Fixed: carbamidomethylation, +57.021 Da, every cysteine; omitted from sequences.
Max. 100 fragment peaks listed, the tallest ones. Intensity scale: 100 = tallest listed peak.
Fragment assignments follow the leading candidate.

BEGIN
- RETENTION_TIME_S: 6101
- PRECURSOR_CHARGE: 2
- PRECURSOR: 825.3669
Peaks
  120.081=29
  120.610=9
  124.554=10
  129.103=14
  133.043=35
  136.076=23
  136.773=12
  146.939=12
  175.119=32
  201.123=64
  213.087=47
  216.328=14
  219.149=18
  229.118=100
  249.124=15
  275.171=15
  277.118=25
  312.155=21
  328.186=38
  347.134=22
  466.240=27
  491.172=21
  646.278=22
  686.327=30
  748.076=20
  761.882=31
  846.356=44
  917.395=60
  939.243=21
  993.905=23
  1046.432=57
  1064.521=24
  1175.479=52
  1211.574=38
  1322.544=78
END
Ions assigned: {"175.119": "y1 +R", "466.240": "y3 +YQ", "686.327": "y5 +GY", "846.356": "y6 +C", "917.395": "y7 +A", "1046.432": "y8 +E", "1175.479": "y9 +E", "1322.544": "y10 +F", "229.118": "b2 +DL", "328.186": "b3 +V", "201.123": "a2", "249.124": "int. FE-CO", "277.118": "int. FE", "120.081": "imm F", "133.043": "imm C(cam)", "136.076": "imm Y"}
Proposed peptide: DLVFEEACGYYQR (confidence 99%)
Molecular formula: C73H104N18O24S
Monoisotopic mass: 1648.7192 Da
Precursor mass error: +0.1 ppm
Share of listed intensity explained: 64%
Bond coverage: 9 of 12
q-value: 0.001
Taxon: Homo sapiens

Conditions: Sample origin: Homo sapiens. Recorded for this sample: material: cell line lysate, R-catcher-enriched proteins; treatment: R-catcher pull-down (N-terminal arginylation binder); extract: whole-protein tryptic digest, high-pH RPLC fractionated; fraction: high-pH fraction 08. Digestion was done with trypsin. The measurements used Q Exactive as the mass spectrometer and HCD for fragmentation.